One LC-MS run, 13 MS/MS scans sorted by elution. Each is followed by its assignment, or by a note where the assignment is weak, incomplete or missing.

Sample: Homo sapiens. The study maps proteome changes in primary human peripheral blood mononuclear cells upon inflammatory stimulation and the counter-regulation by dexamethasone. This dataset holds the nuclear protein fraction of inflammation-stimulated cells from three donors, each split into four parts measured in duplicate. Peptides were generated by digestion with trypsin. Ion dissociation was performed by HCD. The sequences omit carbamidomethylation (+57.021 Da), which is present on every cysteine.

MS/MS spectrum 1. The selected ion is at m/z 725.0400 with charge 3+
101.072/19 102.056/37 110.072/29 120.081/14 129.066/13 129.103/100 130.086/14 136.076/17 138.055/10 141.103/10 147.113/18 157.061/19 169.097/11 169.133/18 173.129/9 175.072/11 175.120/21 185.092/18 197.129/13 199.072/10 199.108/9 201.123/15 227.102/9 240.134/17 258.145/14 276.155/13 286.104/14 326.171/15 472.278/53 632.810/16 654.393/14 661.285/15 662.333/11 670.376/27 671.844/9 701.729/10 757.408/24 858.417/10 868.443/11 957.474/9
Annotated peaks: 101.072 is Q immonium | 102.056 is E immonium | 129.103 is y1-H2O+ | 130.086 is y1-NH3+ | 147.113 is y1+ | 157.061 is b2-H2O+ | 175.072 is b2+ | 258.145 is y2-H2O+ | 276.155 is y2+ | 286.104 is b3-H2O+ | 326.171 is int(EPV) | 472.278 is y4+ | 670.376 is y6+ | 757.408 is y7+ | 858.417 is b8+ | 868.443 is y8-NH3+
Sequence: SSEPVKETVQTTQSPTPVEK as its M+1 isotope
Est. probability: 90%

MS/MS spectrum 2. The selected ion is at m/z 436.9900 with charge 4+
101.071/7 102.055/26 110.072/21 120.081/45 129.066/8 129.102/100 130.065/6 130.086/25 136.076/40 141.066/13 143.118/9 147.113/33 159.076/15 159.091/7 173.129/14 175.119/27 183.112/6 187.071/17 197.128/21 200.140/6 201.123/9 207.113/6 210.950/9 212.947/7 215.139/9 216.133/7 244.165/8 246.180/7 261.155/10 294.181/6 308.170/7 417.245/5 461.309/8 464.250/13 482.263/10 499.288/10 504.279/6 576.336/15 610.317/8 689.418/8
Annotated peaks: 101.071 is Q immonium | 102.055 is a1+ | 129.102 is y1-H2O+ | 130.086 is y1-NH3+ | 147.113 is y1+ | 215.139 is a2+ | 246.180 is y2+ | 461.309 is y4+ | 482.263 is b4-H2O+ | 499.288 is int(LKEQ) | 576.336 is y5+ | 610.317 is b5-H2O+ | 689.418 is y6+
Sequence: ELKEQLGEEIDSKVK
Est. probability: 90%
Precursor mass error: +3.1 ppm

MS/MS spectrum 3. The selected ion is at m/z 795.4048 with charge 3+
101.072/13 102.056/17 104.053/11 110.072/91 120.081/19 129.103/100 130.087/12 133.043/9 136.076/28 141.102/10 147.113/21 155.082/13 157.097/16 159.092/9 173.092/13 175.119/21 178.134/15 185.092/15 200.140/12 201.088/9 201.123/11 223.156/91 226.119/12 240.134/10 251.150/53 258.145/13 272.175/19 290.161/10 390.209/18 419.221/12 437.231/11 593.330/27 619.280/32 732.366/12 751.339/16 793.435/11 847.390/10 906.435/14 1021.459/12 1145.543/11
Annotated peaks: 101.072 is Q immonium | 102.056 is E immonium | 104.053 is M immonium | 110.072 is H immonium | 129.103 is y1-H2O+ | 130.087 is y1-NH3+ | 147.113 is y1+ | 155.082 is int(TA-H2O) | 159.092 is W immonium | 173.092 is int(TA) | 200.140 is int(AK) | 201.088 is int(EA) | 223.156 is a2+ | 251.150 is b2+ | 258.145 is y2-H2O+ | 419.221 is b3-H2O+ | 437.231 is b3+ | 793.435 is b7+ | 906.435 is y8+ | 1021.459 is y9+
Sequence: HIWITAAKLEEAN(+0.98)GNTQMVEK
Est. probability: 90%
Precursor mass error: +3.5 ppm

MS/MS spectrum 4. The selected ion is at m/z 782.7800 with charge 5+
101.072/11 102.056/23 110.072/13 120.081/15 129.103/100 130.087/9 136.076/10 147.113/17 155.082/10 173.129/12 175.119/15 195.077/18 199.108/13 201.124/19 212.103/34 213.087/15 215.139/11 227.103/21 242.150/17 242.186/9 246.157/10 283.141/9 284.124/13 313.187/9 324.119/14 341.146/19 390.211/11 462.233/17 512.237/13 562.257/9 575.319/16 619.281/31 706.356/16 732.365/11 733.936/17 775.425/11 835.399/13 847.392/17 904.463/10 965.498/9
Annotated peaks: 101.072 is Q immonium | 102.056 is E immonium | 129.103 is y1-H2O+ | 130.087 is y1-NH3+ | 147.113 is y1+ | 195.077 is b2-NH3+ | 212.103 is b2+ | 324.119 is b3-NH3+ | 341.146 is b3+ | 775.425 is y6+ | 904.463 is y7+
Sequence: NPELPN(+0.98)AAQAQKEEQLKIDEAESLNDEELEEKEK
Est. probability: 20%
Other possibilities: NPELPNAAQAQKEEQLKIDEAESLN(+0.98)DEELEEKEK (prob. 10%); NPELPNAAQ(+0.98)AQKEEQLKIDEAESLNDEELEEKEK (prob. 10%); NPELPNAAQAQ(+0.98)KEEQLKIDEAESLNDEELEEKEK (prob. 10%)

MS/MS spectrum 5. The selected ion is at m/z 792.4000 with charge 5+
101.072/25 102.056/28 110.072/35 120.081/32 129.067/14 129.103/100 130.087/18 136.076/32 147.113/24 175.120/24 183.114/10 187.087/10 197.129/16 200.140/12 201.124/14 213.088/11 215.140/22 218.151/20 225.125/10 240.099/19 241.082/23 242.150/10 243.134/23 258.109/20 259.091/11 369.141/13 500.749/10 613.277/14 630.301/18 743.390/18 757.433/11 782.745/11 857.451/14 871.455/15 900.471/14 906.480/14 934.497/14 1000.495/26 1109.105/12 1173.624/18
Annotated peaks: 101.072 is Q immonium | 102.056 is E immonium | 129.103 is y1-H2O+ | 130.087 is y1-NH3+ | 147.113 is y1+ | 200.140 is y2-H2O+ | 201.124 is y2-NH3+ | 218.151 is y2+ | 500.749 is b8++ | 613.277 is b5-NH3+ | 630.301 is b5+ | 743.390 is b6+ | 782.745 is y20+++ | 871.455 is b7+ | 1000.495 is b8+ | 1109.105 is y19++ | 1173.624 is y20++
Sequence: KMQQNIQELEEQLEEEESARQKLQLEKVTTEAK
Est. probability: 90%
Precursor mass error: -9.2 ppm

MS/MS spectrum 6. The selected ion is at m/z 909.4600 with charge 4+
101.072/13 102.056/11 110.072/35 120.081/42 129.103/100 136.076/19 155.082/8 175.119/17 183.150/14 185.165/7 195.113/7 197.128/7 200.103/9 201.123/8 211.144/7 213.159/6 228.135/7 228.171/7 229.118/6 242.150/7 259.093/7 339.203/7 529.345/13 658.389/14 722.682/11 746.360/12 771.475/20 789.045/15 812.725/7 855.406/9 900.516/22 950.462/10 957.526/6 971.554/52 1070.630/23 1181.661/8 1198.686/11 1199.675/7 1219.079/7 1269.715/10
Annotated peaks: 101.072 is Q immonium | 102.056 is E immonium | 110.072 is H immonium | 175.119 is y1+ | 200.103 is int(QA) | 201.123 is int(VE-CO) | 211.144 is b2-NH3+ | 228.135 is int(QV) | 228.171 is b2+ | 229.118 is int(VE) | 242.150 is int(LQ) | 259.093 is int(EE) | 339.203 is b3-H2O+ | 529.345 is y4+ | 658.389 is y5+ | 722.682 is b18+++ | 746.360 is b19+++ | 771.475 is y6+ | 900.516 is y7+ | 950.462 is b16++ | 971.554 is y8+ | 1070.630 is y9+ | 1181.661 is y10-NH3+ | 1198.686 is y10+ | 1219.079 is b21++ | 1269.715 is y11+
Sequence: KVEELQACVETARQEQHEAQ(+0.98)AQVAELELQLR
Est. probability: 40%
Other possibilities: KVEELQACVETARQEQ(+0.98)HEAQAQVAELELQLR (prob. 15%); KVEELQ(+0.98)ACVETARQEQHEAQAQVAELELQLR (prob. 15%); KVEELQACVETARQ(+0.98)EQHEAQAQVAELELQLR (prob. 15%)

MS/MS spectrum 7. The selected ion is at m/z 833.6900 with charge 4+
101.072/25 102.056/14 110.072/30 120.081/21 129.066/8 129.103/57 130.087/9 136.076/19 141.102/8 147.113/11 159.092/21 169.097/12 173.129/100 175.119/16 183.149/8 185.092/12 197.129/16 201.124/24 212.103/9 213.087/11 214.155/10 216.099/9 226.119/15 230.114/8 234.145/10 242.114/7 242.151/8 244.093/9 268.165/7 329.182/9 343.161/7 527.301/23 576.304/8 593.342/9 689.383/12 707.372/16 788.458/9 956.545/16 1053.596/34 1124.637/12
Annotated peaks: 101.072 is Q immonium | 102.056 is E immonium | 110.072 is H immonium | 129.103 is y1-H2O+ | 130.087 is y1-NH3+ | 141.102 is int(AP-CO) | 147.113 is y1+ | 159.092 is W immonium | 169.097 is int(AP) | 173.129 is a2+ | 201.124 is b2+ | 212.103 is int(QT-H2O) | 214.155 is int(IQ-CO) | 216.099 is int(QS) | 226.119 is int(PQ) | 230.114 is int(QT) | 234.145 is y2+ | 242.151 is int(IQ) | 268.165 is int(VAP) | 329.182 is b3+ | 343.161 is int(LND) | 527.301 is y10++ | 576.304 is y5+ | 689.383 is y6+ | 788.458 is y7+ | 956.545 is y9+ | 1053.596 is y10+ | 1124.637 is y11+
Sequence: SIQTPQSHGTLTAELWDNKVAPPAVLNDISK as its M+1 isotope
Est. probability: 90%

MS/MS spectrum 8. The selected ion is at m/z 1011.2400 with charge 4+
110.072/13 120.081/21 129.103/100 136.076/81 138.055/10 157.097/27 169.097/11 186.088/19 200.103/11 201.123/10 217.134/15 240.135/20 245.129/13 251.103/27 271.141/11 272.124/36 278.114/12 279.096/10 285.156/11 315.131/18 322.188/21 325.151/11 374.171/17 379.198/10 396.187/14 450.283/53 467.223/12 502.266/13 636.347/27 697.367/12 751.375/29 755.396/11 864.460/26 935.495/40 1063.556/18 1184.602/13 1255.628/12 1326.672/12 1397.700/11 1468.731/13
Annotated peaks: 120.081 is F immonium | 129.103 is a2+ | 136.076 is Y immonium | 157.097 is b2+ | 169.097 is int(PA) | 186.088 is int(NA) | 200.103 is int(QA) | 217.134 is y3-NH3++ | 245.129 is int(PF) | 251.103 is int(DY-CO) | 272.124 is b3+ | 278.114 is int(YN) | 279.096 is int(DY) | 315.131 is int(NAE) | 374.171 is int(PFE) | 450.283 is y3+ | 502.266 is int(PFEK) | 636.347 is y5+ | 751.375 is y6+ | 864.460 is y7+ | 935.495 is y8+ | 1063.556 is y9+
Sequence: GVDYNAEIPFEKKPALGFYDTSEENYQALDADFRK as its M+1 isotope
Est. probability: 60%

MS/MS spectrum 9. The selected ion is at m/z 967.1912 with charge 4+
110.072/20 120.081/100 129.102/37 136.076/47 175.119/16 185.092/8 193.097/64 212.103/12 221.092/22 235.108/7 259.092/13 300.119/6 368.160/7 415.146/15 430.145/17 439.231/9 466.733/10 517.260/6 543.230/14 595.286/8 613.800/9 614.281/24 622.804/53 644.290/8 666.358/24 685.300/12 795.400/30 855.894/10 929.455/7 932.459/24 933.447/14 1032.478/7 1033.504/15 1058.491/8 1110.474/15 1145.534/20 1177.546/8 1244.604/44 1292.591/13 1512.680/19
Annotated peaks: 110.072 is H immonium | 120.081 is F immonium | 136.076 is Y immonium | 175.119 is y1+ | 185.092 is int(PS) | 193.097 is a2+ | 212.103 is int(PN) | 221.092 is b2+ | 235.108 is int(FS) | 259.092 is int(EE) | 300.119 is int(DPS) | 368.160 is b3+ | 415.146 is int(DPSD) | 439.231 is y3+ | 466.733 is y7++ | 517.260 is y8++ | 613.800 is y10-H2O++ | 622.804 is y10++ | 644.290 is int(PSDDTK) | 666.358 is y5+ | 795.400 is y6+ | 855.894 is y14++ | 932.459 is y7+ | 1033.504 is y8+ | 1177.546 is y20++ | 1244.604 is y10+ | 1512.680 is b13+
Sequence: GYFSEEMNRVLADPSDDTKGFFDPNTHENLTYR
Est. probability: 90%
Precursor mass error: +0.8 ppm

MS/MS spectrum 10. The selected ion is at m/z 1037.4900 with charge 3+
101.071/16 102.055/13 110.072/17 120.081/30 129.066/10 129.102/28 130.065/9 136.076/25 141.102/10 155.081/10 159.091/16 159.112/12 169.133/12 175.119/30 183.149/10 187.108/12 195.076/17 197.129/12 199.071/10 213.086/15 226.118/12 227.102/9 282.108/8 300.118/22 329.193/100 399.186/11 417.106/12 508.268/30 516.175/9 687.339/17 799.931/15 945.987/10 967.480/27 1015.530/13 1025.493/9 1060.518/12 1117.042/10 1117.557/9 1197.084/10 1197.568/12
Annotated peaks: 102.055 is a1+ | 136.076 is Y immonium | 155.081 is int(GP) | 159.091 is W immonium | 159.112 is int(SV-CO) | 175.119 is y1+ | 187.108 is int(SV) | 213.086 is b2-H2O+ | 300.118 is b3-H2O+ | 329.193 is y3+ | 399.186 is b4-H2O+ | 508.268 is y10++ | 799.931 is y15++ | 967.480 is y18++ | 1015.530 is y10+ | 1060.518 is y20++ | 1117.042 is y21++ | 1197.084 is y22++
Sequence: ETSVNWCLADGYDLEILDGTRGTVDGPR as its M+1 isotope
Est. probability: 90%

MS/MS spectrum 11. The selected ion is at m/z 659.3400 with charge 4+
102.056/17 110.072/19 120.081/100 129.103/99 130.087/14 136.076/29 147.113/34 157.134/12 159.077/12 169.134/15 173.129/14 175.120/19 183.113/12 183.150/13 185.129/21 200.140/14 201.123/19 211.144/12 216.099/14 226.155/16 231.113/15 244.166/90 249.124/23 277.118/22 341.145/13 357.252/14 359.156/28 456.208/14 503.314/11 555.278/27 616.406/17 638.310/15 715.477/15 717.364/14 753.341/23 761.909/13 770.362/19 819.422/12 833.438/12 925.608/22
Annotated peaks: 102.056 is E immonium | 120.081 is F immonium | 129.103 is y1-H2O+ | 130.087 is y1-NH3+ | 136.076 is Y immonium | 147.113 is y1+ | 173.129 is int(VT-CO) | 183.113 is int(VT-H2O) | 183.150 is int(IP-CO) | 201.123 is int(VT) | 211.144 is int(IP) | 216.099 is int(TN) | 226.155 is y2-H2O+ | 244.166 is y2+ | 249.124 is int(FE-CO) | 277.118 is int(FE) | 341.145 is b3-H2O+ | 357.252 is y3+ | 359.156 is b3+ | 456.208 is b4+ | 555.278 is b5+ | 638.310 is b6-H2O+ | 753.341 is b7-NH3+ | 761.909 is y13++ | 770.362 is b7+ | 819.422 is y14++
Sequence: KDDPVTNLNN(+0.98)AFEVAEKYLDIPK
Est. probability: 75%
Other possibilities: KDDPVTNLN(+0.98)NAFEVAEKYLDIPK (prob. 5%)

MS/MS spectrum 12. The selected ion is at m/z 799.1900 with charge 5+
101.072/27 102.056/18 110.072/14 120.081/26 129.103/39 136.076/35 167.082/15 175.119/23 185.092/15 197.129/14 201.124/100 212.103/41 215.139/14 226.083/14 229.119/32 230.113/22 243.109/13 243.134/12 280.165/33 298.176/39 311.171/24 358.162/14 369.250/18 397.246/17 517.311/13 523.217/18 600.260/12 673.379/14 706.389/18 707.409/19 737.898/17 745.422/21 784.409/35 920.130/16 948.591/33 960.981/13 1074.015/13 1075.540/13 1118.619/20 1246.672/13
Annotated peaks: 101.072 is Q immonium | 102.056 is E immonium | 110.072 is H immonium | 136.076 is Y immonium | 175.119 is y1+ | 201.124 is a2+ | 229.119 is b2+ | 358.162 is b3+ | 517.311 is y4+ | 600.260 is b5+ | 673.379 is y12++ | 737.898 is y13++ | 745.422 is y6+ | 960.981 is y18++ | 1118.619 is y10+ | 1246.672 is y11+
Sequence: DIENQYETQITQIEHEVSSSGQEVQSSAKEVTQLR as its M+1 isotope
Est. probability: 90%

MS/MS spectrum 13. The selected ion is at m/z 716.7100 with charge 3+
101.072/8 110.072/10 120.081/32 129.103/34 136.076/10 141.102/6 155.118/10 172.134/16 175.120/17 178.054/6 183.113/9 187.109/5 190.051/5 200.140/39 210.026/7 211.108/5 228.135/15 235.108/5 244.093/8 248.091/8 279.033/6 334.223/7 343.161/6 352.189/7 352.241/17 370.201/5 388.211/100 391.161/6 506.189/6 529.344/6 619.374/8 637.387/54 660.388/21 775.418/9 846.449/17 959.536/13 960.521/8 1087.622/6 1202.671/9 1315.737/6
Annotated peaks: 101.072 is Q immonium | 120.081 is F immonium | 175.120 is y1+ | 200.140 is a2+ | 211.108 is b2-NH3+ | 228.135 is b2+ | 244.093 is int(QD) | 343.161 is b3+ | 388.211 is y7++ | 391.161 is int(DFQ) | 506.189 is int(DFQD) | 529.344 is y5+ | 660.388 is y6+ | 775.418 is y7+ | 846.449 is y8+ | 959.536 is y9+ | 1087.622 is y10+ | 1202.671 is y11+ | 1315.737 is y12+
Sequence: NLDFQDVLDKLADMGIAIR as its M+1 isotope
Est. probability: 90%